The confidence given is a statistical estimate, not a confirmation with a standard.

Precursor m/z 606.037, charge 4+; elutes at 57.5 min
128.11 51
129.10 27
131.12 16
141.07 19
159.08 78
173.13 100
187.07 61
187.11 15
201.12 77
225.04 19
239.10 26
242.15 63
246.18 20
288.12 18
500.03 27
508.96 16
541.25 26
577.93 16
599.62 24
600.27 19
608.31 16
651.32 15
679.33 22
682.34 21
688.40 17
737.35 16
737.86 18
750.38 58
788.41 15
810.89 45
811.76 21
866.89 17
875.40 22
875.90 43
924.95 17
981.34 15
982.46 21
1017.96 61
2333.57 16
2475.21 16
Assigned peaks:
  608.31 y_5
  750.38 y_7 +AA
  651.32 y_12(2+)
  737.35 y_14(2+) +AT
  810.89 y_15(2+) +F
  875.40 y_16(2+) +E
  924.95 y_17(2+) +V
  982.46 y_18(2+) +D
  1017.96 y_19(2+) +A
  201.12 b_2 +VT
  129.10 y_1-H2O
  187.11 y_3-NH3(2+)
  866.89 y_16-NH3(2+)
  173.13 a_2
  242.15 internal AVA
  288.12 internal TGE
  737.86 y_14(2+)+i
  875.90 y_16(2+)+i
ID: VTGEADVEFATHEDAVAAMSKDK
ID confidence: 60%
Other contenders: VTGEADVEFATHEDAVAAM[+15.9949]AKDK [30%]
More than one sequence is compatible with the scan.

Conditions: The sample derives from Homo sapiens. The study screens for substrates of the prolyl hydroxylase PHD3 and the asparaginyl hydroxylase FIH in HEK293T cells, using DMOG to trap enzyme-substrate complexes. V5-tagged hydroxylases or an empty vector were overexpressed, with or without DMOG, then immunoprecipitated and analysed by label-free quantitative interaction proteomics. The sample: strain: HEK293T; medium: DMEM with 10% fetal calf serum and 2 mM glutamine; method: Q Exactive, HCD, label-free. The protease used was trypsin. Peptides were fragmented with HCD.